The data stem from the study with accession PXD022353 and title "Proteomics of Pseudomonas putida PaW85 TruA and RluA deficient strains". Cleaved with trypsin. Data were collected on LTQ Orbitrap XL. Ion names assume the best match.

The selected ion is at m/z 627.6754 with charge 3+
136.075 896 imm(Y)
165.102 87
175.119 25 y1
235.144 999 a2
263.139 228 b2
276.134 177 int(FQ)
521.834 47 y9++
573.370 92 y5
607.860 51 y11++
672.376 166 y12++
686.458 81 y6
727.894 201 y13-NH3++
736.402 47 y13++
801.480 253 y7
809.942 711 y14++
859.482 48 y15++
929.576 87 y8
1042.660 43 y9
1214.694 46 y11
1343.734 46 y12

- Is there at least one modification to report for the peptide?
  Nope.

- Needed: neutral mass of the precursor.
  From (m/z − 1.00728) × 3 we get 1880.004 Da.

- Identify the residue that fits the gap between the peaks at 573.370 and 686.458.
  Here the gap is 113.088, a match for leucine or isoleucine (L/I) with its residue mass of 113.084.

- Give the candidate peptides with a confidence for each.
  YVFQEGDLKDLSVLVR
Confidence in the match: 99%

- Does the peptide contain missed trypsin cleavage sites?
  The missed-cleavage count is 1, with no cut after K9.

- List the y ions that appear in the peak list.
  y1, y5, y6, y7, y8, y9, y11, y12, y13, y14 and y15.

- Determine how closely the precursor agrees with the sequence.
  With a calculated m/z of 627.6754, the error comes to 0.0 ppm.